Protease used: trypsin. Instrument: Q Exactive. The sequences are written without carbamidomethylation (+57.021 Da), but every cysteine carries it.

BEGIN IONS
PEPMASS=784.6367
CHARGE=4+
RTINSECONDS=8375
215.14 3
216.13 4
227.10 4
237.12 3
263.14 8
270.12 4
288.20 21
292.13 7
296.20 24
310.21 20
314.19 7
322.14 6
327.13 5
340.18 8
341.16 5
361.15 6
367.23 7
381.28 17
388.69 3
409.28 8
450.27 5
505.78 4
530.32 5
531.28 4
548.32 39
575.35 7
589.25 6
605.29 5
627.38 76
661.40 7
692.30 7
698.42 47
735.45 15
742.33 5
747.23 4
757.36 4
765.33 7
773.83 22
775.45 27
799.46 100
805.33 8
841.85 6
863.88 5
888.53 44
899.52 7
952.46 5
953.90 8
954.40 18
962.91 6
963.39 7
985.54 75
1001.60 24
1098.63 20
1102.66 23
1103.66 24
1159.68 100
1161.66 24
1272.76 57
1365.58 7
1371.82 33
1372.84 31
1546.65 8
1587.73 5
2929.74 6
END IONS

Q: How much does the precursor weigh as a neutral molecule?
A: The expression (m/z − 1.00728) × 4 evaluates to 3134.518 Da.

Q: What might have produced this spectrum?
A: SKEEDTDKESYAYYQSLLWTAPELLR - 99%

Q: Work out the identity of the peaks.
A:
216.13	b2
288.20	y2
314.19	y5^2
322.14	SYA internal
340.18	PEL internal
530.32	y4
589.25	b5
627.38	y5
692.30	b12^2
698.42	y6
773.83	b13^2
799.46	y7
805.33	b7
953.90	b16-18^2
954.40	b16-18^2 13C
962.91	b16^2
985.54	y8
1098.63	y9
1365.58	b12-18
1546.65	b13

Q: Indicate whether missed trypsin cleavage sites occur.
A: 2 in total, after K2 and K8.

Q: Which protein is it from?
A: Guanylate cyclase (MEDL_48996, A0A8S3TZ56), residues 681 to 706.

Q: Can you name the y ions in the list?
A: y2, y4, y5, y6, y7, y8 and y9.

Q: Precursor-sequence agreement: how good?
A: Error in ppm: +3.0 (calculated m/z 784.6344).